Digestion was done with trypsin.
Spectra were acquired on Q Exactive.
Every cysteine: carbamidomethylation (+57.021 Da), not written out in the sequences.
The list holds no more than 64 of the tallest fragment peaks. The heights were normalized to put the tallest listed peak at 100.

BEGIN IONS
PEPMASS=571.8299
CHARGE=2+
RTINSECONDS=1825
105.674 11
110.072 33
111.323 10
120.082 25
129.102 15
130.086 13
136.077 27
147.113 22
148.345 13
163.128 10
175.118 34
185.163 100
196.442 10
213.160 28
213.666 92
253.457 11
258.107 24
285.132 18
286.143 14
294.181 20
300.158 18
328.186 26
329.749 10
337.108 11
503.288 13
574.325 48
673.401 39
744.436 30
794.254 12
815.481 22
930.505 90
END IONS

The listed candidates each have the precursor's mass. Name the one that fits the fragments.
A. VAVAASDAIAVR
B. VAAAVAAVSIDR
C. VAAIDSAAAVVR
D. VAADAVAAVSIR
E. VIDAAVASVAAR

The answer is E.

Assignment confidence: firm, 99%
Marked peaks: 175.118 (y1) | 185.163 (a2) | 213.160 (b2) | 258.107 (int(DAA)) | 328.186 (b3) | 503.288 (y5) | 574.325 (y6) | 673.401 (y7) | 744.436 (y8) | 815.481 (y9) | 930.505 (y10)